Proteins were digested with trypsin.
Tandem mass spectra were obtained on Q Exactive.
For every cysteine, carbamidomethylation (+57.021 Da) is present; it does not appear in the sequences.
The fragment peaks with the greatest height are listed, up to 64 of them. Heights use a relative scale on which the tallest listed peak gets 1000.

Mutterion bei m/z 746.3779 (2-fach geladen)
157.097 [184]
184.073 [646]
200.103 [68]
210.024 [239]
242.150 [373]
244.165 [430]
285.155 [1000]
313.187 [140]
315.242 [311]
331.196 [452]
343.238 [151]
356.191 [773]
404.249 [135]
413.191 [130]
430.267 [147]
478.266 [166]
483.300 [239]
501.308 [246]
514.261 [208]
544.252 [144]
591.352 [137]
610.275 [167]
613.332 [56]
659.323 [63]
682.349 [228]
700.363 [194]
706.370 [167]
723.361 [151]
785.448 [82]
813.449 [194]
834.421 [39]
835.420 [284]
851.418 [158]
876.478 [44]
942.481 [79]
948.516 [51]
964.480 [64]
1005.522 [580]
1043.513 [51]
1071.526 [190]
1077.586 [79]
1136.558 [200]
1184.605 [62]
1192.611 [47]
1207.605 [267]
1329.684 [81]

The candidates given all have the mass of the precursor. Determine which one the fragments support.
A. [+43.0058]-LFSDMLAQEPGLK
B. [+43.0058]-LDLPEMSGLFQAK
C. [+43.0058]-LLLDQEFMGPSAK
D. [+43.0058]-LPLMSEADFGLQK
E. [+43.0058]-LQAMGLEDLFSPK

E, namely [+43.0058]-LQAMGLEDLFSPK. For the b and y ions, the match counts are 1 for A, 1 for B, 1 for C, 1 for D and 13 for E.

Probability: 90%
Fragment annotation: {"244.165": "y2", "331.196": "y3", "478.266": "y4", "591.352": "y5", "706.370": "y6", "835.420": "y7", "1005.522": "y9", "1136.558": "y10", "1207.605": "y11", "157.097": "b1", "285.155": "b2", "356.191": "b3", "544.252": "b5", "313.187": "y3-H2O", "659.323": "y12-H2O(2+)", "200.103": "int(QA)"}